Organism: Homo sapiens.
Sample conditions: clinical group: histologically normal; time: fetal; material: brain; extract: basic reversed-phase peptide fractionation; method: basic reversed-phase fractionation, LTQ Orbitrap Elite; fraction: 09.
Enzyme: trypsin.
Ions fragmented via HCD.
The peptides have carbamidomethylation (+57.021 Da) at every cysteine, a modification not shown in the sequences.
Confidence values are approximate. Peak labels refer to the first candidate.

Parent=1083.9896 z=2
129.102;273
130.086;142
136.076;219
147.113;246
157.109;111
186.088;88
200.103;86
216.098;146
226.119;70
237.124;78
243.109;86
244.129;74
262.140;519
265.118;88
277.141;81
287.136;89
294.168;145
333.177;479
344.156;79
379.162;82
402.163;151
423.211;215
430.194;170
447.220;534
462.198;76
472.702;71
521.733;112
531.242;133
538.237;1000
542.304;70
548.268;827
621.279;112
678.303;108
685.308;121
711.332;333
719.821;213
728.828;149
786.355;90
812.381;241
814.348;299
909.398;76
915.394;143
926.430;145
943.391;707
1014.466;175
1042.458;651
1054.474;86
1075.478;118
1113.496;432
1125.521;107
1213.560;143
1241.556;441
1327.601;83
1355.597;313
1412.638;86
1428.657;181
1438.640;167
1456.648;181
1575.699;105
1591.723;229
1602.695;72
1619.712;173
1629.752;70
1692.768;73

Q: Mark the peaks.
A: 147.113 -> y1, 262.140 -> y2, 333.177 -> y3, 447.220 -> y4, 548.268 -> y5, 711.332 -> y6, 812.381 -> y7, 926.430 -> y8, 1054.474 -> y9, 1125.521 -> y10, 1629.752 -> y14, 294.168 -> b2, 423.211 -> b3, 538.237 -> b4, 685.308 -> b5, 814.348 -> b6, 943.391 -> b7, 1042.458 -> b8, 1113.496 -> b9, 1241.556 -> b10, 621.279 -> b10++, 1355.597 -> b11, 678.303 -> b11++, 1456.648 -> b12, 728.828 -> b12++, 1619.712 -> b13, 129.102 -> y1-H2O, 130.086 -> y1-NH3, 244.129 -> y2-H2O, 430.194 -> y4-NH3, 531.242 -> y5-NH3, 909.398 -> y8-NH3, 277.141 -> b2-NH3, 1438.640 -> b12-H2O, 719.821 -> b12-H2O++, 1602.695 -> b13-NH3, 786.355 -> a6, 915.394 -> a7, 1014.466 -> a8, 1213.560 -> a10, 1327.601 -> a11, 1428.657 -> a12, 1591.723 -> a13, 1075.478 -> precursor-NH3++, 186.088 -> internal NA, 200.103 -> internal AQ, 216.098 -> internal NT, 237.124 -> internal TY-CO, 243.109 -> internal QN, 265.118 -> internal TY, 287.136 -> internal TNA, 344.156 -> internal QNT, 379.162 -> internal NTY, 402.163 -> internal TNAD, 136.076 -> Imm-Y

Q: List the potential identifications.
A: RHEDFEEVAQNTYTNADK (prob. 99%)

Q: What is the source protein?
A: Triple functional domain protein (TRIO, O75962), residues 609 to 626.

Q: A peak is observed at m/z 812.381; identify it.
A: The peak at m/z 812.381 is assigned to y7, which represents the last 7 residues (TYTNADK), charge 1+.

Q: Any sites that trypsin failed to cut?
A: The missed-cleavage count is 1, with no cut after R1.

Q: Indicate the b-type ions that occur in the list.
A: b2, b3, b4, b5, b6, b7, b8, b9, b10, b11, b12 and b13.